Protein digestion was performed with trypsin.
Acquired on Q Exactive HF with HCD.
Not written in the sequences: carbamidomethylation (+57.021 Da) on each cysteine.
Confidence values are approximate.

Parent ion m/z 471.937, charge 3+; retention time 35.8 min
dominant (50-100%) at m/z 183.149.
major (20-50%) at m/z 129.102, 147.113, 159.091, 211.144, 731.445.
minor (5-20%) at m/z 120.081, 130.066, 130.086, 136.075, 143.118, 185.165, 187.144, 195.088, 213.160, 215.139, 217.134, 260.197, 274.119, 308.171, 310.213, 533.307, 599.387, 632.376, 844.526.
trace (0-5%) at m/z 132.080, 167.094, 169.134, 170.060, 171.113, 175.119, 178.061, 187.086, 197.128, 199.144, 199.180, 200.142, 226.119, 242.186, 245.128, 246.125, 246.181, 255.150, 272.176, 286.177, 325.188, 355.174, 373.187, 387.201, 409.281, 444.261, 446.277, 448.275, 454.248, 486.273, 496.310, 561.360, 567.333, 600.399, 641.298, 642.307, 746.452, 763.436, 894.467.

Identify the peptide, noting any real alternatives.
VIGHLMAMLTTVK 99%

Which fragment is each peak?
ion	m/z
y1	147.113
y1-H2O	129.102
y1-NH3	130.086
a2	185.165
b2	213.160
y5-H2O²⁺	272.176
y4	448.275
y2	246.181
a3	242.186
y7	763.436
y5	561.360

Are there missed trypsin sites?
Missed sites: 0.